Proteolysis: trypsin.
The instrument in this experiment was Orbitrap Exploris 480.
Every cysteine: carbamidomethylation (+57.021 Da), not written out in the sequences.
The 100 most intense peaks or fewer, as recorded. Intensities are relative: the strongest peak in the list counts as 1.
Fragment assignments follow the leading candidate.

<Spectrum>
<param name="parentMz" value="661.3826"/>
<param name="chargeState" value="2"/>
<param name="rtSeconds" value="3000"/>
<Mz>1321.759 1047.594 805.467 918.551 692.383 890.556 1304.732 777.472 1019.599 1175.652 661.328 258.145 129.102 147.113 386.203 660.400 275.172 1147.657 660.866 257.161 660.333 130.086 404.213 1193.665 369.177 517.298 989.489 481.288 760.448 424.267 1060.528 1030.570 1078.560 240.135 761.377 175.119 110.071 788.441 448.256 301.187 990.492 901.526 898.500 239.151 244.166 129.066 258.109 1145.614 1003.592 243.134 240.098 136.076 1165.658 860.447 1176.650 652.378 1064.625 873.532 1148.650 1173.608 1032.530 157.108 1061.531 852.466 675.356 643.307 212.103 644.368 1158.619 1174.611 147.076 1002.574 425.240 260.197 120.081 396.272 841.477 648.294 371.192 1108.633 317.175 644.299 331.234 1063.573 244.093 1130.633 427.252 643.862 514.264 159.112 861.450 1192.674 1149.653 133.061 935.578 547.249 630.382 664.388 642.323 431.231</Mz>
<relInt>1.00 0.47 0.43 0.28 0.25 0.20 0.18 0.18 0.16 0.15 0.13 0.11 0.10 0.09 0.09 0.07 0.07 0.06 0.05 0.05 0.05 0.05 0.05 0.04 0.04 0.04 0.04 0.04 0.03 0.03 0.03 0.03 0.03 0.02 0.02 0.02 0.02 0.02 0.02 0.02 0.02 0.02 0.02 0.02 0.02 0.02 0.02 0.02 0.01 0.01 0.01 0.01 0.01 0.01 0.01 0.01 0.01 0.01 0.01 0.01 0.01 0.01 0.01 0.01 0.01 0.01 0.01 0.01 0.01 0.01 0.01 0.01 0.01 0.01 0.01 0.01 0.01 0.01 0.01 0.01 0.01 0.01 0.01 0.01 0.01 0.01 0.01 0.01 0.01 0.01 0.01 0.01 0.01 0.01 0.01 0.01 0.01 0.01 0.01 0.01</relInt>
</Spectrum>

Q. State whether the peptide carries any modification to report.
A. No reportable modification.

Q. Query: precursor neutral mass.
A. From (m/z − 1.00728) × 2 we get 1320.751 Da.

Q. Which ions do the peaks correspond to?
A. y1 +K 147.11; y2 +Q 275.17; y3 +E 404.21; y4 +I 517.30; y5 +I 630.38; y7 +PN 841.48; y8 +G 898.50; y10 +PL 1108.63; y11 +G 1165.66; b4 424.27; b5 +G 481.29; b7 +PN 692.38; b8 +I 805.47; b9 +I 918.55; b10 +E 1047.59; b11 +Q 1175.65; y1-H2O 129.10; y1-NH3 130.09; y2-H2O 257.16; y2-NH3 258.15; y3-H2O 386.20; b7-NH3 675.36; b8-NH3 788.44; b9-NH3 901.53; b10-NH3 1030.57; b11-NH3 1158.62; a4 396.27; a7 664.39; a8 777.47; a9 890.56; a10 1019.60; a11 1147.66; p-H2O^2+ 652.38; p 1321.76; internal-PN 212.10; internal-EQ-H2O 240.10; internal-IE 243.13; internal-EQ 258.11; internal-IEQ 371.19; b11 iso1 1176.65

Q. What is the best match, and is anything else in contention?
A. RGPLGPNIIEQK [firm]
Further peaks fit a co-eluting peptide: RTSSDTIVEALK (2+, m/z 660.36): y2 260.20; y3 331.23; b5 547.25; b6 648.29; b7 761.38; b8 860.45; b9 989.49; b10 1060.53; b11 1173.61